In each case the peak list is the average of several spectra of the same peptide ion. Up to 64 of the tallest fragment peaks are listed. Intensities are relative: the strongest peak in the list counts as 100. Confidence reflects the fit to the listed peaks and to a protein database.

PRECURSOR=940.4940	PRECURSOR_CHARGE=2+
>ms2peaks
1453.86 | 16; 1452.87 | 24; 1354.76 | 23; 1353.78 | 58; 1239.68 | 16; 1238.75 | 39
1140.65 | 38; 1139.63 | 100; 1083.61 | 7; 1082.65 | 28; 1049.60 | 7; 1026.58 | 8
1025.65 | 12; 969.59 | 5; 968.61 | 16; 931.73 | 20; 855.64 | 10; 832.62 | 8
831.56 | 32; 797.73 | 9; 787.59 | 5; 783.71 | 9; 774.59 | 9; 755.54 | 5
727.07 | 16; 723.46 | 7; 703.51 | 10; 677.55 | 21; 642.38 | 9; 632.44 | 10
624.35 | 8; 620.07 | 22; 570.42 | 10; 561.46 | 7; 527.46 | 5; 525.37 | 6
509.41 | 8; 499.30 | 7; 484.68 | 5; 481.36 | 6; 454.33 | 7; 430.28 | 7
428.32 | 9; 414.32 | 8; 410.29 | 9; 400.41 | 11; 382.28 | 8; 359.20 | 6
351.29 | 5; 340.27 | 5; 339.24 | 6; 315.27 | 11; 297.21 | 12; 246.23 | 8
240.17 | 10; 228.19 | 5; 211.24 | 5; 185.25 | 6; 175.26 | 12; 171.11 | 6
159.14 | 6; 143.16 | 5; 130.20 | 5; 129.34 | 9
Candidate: GLGSLVDVGGGHGAAAMAIAR, 99%
Modifications: none; Chemical formula: C79H134N26O25S; Intensity explained: 88%; Bond coverage: 19 of 20; Residues the ladder does not order: G1-L2
Fragment assignments: 143.16 a2; 171.11 b2; 175.26 y1; 211.24 b3-17; 228.19 b3; 246.23 y2; 297.21 b4-18; 315.27 b4; 359.20 y3; 400.41 a5; 410.29 b5-18; 428.32 b5; 430.28 y4; 499.30 a6; 509.41 b6-18; 525.37 b12^2+; 527.46 b6; 561.46 y5; 570.42 y13^2+; 620.07 y14^2+; 624.35 b7-18; 632.44 y6; 642.38 b7; 677.55 y15^2+; 703.51 y7; 723.46 b8-18; 727.07 y16^2+; 774.59 y8; 783.71 y17^2+; 831.56 y9; 832.62 y9 13C; 855.64 b10 or y19^2+; 931.73 precursor-18^2+; 968.61 y10; 969.59 y10 13C; 1025.65 y11; 1026.58 y11 13C; 1049.60 b12; 1082.65 y12; 1083.61 y12 13C; 1139.63 y13; 1140.65 y13 13C; 1238.75 y14; 1239.68 y14 13C; 1353.78 y15; 1354.76 y15 13C; 1452.87 y16; 1453.86 y16 13C

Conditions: In terms of species, the sample is from Zea mays. Peptide fragmentation: HCD. Low-resolution MS/MS; allow 0.5 m/z on fragment masses.